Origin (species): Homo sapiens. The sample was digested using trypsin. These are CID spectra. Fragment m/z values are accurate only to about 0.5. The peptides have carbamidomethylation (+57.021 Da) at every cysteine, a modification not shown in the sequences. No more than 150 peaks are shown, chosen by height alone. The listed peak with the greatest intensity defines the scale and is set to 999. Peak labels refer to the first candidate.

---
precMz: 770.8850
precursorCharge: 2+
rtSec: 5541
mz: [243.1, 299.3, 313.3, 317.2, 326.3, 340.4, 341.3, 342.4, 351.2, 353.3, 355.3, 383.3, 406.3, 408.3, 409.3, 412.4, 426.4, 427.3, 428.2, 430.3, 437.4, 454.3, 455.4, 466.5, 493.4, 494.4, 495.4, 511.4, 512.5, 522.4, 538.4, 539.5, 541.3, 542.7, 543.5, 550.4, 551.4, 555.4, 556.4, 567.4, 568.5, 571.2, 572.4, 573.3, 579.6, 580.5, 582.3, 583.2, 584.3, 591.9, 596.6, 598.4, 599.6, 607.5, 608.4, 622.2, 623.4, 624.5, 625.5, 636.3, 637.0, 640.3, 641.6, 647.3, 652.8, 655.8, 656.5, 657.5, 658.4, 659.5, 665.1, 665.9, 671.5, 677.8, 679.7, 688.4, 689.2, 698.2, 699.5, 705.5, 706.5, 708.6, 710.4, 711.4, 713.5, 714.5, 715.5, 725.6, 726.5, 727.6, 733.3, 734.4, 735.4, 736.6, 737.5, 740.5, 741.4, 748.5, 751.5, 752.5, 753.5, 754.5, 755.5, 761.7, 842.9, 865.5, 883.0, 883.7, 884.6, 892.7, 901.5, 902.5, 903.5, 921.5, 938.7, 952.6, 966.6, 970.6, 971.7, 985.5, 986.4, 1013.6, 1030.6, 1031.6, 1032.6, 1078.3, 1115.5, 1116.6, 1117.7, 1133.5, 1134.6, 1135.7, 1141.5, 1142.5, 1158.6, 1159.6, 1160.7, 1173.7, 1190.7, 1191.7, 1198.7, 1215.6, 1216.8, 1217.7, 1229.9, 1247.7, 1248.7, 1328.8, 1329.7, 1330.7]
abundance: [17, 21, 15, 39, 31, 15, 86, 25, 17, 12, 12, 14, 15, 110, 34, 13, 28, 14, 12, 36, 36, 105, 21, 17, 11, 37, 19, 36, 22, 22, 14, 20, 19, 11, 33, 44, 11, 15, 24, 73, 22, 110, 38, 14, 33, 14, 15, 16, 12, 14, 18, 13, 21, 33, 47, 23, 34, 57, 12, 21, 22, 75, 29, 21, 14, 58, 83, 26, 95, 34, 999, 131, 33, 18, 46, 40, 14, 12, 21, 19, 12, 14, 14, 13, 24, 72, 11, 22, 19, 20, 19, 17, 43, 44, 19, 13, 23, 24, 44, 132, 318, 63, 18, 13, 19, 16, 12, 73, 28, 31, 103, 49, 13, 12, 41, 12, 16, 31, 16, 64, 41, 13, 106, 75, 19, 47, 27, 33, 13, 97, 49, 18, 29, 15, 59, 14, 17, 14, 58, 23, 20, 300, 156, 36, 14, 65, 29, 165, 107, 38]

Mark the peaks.
408.3 = y4; 658.4 = y6; 901.5 = y8; 1030.6 = y9; 1158.6 = y10; 1215.6 = y11; 608.4 = y11^2; 1328.8 = y12; 665.1 = y12^2; 326.3 = b3; 511.4 = b5; 970.6 = b9; 1133.5 = b10; 1190.7 = b11; 1247.7 = b12; 1141.5 = y10-NH3; 494.4 = b5-NH3; 623.4 = b6-NH3; 751.5 = b7-NH3; 1116.6 = b10-NH3; 409.3 = y4 M+1; 659.5 = y6 M+1; 902.5 = y8 M+1; 971.7 = b9 M+1; 1031.6 = y9 M+1; 1117.7 = b10-NH3 M+1; 1134.6 = b10 M+1; 1142.5 = y10-NH3 M+1; 1159.6 = y10 M+1; 1191.7 = b11 M+1; 1216.8 = y11 M+1; 1248.7 = b12 M+1; 1329.7 = y12 M+1

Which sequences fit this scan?
IVLGQEQDSYGGKF (99%)

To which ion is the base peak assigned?
You are looking at y12^2 at m/z 665.1, which corresponds to the last 12 residues (LGQEQDSYGGKF), charge 2+.